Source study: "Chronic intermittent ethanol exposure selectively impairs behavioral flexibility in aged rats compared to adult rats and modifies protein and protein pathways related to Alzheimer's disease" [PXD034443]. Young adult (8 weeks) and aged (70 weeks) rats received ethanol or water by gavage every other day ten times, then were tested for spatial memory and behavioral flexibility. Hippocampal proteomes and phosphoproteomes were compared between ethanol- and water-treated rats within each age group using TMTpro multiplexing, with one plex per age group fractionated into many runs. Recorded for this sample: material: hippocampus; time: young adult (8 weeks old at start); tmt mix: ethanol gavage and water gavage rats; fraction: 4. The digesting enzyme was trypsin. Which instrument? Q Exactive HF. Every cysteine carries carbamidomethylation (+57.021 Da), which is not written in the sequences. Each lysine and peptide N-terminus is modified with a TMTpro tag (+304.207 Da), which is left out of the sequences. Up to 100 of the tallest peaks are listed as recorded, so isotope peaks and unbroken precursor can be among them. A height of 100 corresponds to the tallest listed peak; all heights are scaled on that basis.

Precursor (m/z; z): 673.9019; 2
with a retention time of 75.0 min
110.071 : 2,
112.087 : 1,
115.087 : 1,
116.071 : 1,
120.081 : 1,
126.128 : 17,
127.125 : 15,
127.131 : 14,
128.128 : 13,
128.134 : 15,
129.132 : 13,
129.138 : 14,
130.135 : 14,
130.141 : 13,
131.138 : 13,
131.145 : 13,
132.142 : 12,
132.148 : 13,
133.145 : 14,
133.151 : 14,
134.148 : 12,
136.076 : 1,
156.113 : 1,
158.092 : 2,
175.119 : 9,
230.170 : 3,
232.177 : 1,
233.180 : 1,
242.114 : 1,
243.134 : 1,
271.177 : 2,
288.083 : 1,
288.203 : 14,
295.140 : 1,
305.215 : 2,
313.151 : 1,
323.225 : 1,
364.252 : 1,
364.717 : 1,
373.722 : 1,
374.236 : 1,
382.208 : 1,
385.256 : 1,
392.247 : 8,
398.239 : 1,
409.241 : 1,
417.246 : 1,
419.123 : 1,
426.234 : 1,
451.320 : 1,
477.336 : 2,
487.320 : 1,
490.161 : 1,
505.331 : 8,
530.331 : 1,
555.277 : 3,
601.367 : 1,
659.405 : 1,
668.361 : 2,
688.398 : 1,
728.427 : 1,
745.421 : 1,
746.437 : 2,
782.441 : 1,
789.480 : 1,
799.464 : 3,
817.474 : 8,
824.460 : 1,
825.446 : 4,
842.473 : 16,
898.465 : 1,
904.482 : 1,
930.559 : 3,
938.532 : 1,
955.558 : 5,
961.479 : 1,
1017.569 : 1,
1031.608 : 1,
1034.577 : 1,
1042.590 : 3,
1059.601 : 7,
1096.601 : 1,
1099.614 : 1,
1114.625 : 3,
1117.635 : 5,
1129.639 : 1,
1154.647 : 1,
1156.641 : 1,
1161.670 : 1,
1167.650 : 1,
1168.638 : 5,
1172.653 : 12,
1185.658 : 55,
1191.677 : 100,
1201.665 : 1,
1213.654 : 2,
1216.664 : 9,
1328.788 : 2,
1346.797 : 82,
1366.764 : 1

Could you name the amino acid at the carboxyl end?
It is arginine (R).

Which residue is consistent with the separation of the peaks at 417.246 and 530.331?
The gap amounts to 113.085; the matching residue is leucine or isoleucine (L/I) at residue mass 113.084.

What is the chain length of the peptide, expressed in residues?
It contains 10 residues.

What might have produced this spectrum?
  SLPGSALELR - 99%

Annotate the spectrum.
112.087: Imm-R-NH3
126.128: reporter
127.125: reporter
127.131: reporter
128.128: reporter
128.134: reporter
129.132: reporter
129.138: reporter
130.135: reporter
130.141: reporter
131.138: reporter
131.145: reporter
132.142: reporter
132.148: reporter
133.145: reporter
133.151: reporter
134.148: reporter
158.092: y1-NH3
175.119: y1
242.114: internal PGS
271.177: y2-NH3
288.203: y2
305.215: tag ion
313.151: internal PGSA
364.252: a1
392.247: b1
417.246: y3
426.234: internal PGSAL
477.336: a2
487.320: b2-H2O
505.331: b2
530.331: y4
555.277: internal PGSALE
601.367: y5
659.405: b4
688.398: y6
728.427: b5-H2O
745.421: y7
746.437: b5
789.480: a6
799.464: b6-H2O
817.474: b6
824.460: y8-H2O
825.446: y8-NH3
842.473: y8
930.559: b7
938.532: y9-NH3
955.558: y9
1031.608: a8
1059.601: b8
1346.797: prec

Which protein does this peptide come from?
Liprin-alpha-3 (Ppfia3, Q91Z79), residues 507 to 516; the same sequence is also encoded elsewhere (other genes: 1).

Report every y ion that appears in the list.
y1, y2, y3, y4, y5, y6, y7, y8 and y9.

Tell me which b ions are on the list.
b1, b2, b4, b5, b6, b7 and b8.

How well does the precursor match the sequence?
From the calculated m/z, 673.9018, an error of +0.2 ppm follows.